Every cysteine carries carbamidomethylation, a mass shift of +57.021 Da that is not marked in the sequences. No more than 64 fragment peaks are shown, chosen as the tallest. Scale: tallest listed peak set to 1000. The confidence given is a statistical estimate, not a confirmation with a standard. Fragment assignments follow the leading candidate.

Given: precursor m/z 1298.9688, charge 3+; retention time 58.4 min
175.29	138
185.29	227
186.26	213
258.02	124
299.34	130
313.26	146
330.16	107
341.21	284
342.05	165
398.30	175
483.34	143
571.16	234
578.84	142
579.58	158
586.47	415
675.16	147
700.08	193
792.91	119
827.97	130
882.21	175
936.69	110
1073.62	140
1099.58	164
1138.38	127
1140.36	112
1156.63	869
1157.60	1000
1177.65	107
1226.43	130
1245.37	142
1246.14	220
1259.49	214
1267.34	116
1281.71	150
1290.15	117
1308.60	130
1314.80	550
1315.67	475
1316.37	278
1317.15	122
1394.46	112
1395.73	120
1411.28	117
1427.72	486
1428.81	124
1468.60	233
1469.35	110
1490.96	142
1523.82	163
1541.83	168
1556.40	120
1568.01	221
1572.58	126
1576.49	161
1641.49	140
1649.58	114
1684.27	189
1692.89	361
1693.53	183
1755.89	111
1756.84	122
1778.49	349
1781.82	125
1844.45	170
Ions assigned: 175.29 -> y1, 586.47 -> y4, 1156.63 -> y10, 578.84 -> y10²⁺, 1314.80 -> y12, 1427.72 -> y13, 1755.89 -> y16, 1468.60 -> y26²⁺, 1649.58 -> y29²⁺, 1692.89 -> y30²⁺, 341.21 -> b3, 398.30 -> b4, 1490.96 -> b28²⁺, 1781.82 -> b16-NH3, 185.29 -> a2, 313.26 -> a3, 483.34 -> a5, 1315.67 -> y12 isotope, 1428.81 -> y13 isotope, 1756.84 -> y16 isotope
Putative IDs: {"LVQGISFSQPTCPDHMLLN(deam)SQLLGTPGSSQNPWQR": "20%", "LVQGISFSQPTCPDHMLLNSQLLGTPGSSQNPWQR at M+1": "15%", "LVQGISFSQPTCPDHMLLNSQLLGTPGSSQ(deam)NPWQR": "15%", "LVQGISFSQPTCPDHMLLNSQ(deam)LLGTPGSSQNPWQR": "15%"}
Observed mass: 3893.885 Da

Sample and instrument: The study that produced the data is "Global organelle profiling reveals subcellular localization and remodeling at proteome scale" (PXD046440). Species in the dataset: Homo sapiens and Human coronavirus OC43. Proteolytic enzyme: trypsin. The instrument was Orbitrap Fusion Lumos, and the fragmentation method was HCD. Fragments were measured at unit resolution, so match them within 0.5 m/z.